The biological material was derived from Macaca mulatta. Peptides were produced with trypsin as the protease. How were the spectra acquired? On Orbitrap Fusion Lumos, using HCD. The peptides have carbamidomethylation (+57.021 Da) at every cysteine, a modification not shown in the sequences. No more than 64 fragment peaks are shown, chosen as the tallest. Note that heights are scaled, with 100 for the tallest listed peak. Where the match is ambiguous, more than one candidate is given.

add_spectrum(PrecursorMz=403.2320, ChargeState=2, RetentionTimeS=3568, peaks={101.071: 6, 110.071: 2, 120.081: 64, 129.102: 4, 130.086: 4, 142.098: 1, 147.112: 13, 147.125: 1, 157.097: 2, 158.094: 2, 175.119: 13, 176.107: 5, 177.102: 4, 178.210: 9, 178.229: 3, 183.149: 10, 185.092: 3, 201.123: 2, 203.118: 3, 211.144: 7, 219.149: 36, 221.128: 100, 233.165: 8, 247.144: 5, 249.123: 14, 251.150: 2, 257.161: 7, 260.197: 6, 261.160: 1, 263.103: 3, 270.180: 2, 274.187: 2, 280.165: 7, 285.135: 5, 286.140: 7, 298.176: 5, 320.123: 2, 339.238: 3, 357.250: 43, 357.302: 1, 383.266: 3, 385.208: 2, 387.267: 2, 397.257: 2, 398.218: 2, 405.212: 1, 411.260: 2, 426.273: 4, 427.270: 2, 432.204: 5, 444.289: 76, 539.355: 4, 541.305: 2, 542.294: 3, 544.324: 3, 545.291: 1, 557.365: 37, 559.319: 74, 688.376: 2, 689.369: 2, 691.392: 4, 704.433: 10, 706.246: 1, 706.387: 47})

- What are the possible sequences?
  1. VFDGLVR: very strong

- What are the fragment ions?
  y1 at 175.119 | y2 at 274.187 | y3 at 387.267 | y4 at 444.289 | y5 at 559.319 | y5++ at 280.165 | y6 at 706.387 | b2 at 247.144 | y1-NH3 at 158.094 | y2-NH3 at 257.161 | y4-NH3 at 427.270 | y5-H2O at 541.305 | y5-NH3 at 542.294 | y6-H2O at 688.376 | a2 at 219.149 | FD internal at 263.103 | GLV internal at 270.180 | DGL internal at 286.140 | FDG internal at 320.123 | DGLV internal at 385.208 | immonium F at 120.081

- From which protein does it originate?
  Apolipoprotein B-100 (APOB, F7CEU1), residues 4163 to 4169 (other genes whose proteins hold it: 1).

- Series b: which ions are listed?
  b2.

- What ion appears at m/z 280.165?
  m/z 280.165 is due to y5++, that is, the last 5 residues (DGLVR), charge 2+.

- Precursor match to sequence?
  We calculate m/z 403.2320, so the error is +0.1 ppm.